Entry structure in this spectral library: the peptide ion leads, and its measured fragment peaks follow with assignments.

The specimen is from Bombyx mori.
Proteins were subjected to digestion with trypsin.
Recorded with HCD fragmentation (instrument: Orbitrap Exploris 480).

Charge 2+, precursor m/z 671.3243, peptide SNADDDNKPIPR
1227.471(6)
1210.480(5)
1209.484(5)
1141.554(13)
1140.570(33) (y10)
1122.495(10)
1069.529(38) (y9)
1054.415(5)
1053.426(8)
1052.486(7)
1051.506(5) (y9-18)
1035.425(7)
954.510(25) (y8)
953.372(5)
952.384(10)
937.472(5) (y8-17)
934.384(16)
851.320(9)
843.310(5) (b8-17)
839.474(19) (y7)
815.314(7)
736.303(6)
725.441(7)
724.449(25) (y6)
718.307(6)
662.814(16) (parent-17^2)
662.308(5)
654.299(7)
653.294(6)
633.296(60)
627.802(8) (y11^2)
619.290(4) (y11-17^2)
610.409(15) (y5)
607.297(14)
570.788(22) (y10^2)
543.281(6)
535.275(9) (y9^2)
519.248(5)
482.310(100) (y4)
477.757(9) (y8^2)
418.203(5)
388.143(5) (b4)
385.254(7) (y3)
371.118(5) (b4-17)
331.196(4)
273.120(16) (b3)
272.172(60) (y2)
270.147(9)
256.091(8) (b3-17)
255.144(11) (y2-17)
228.098(5)
226.117(6)
202.083(58) (b2)
201.124(14)
189.087(4)
185.055(8) (b2-17)
183.112(8)
175.120(28) (y1)
174.087(6) (a2)
173.129(17)
171.076(6)
167.045(4)
158.092(5) (y1-17)
157.061(17)
Assignment confidence: 0.99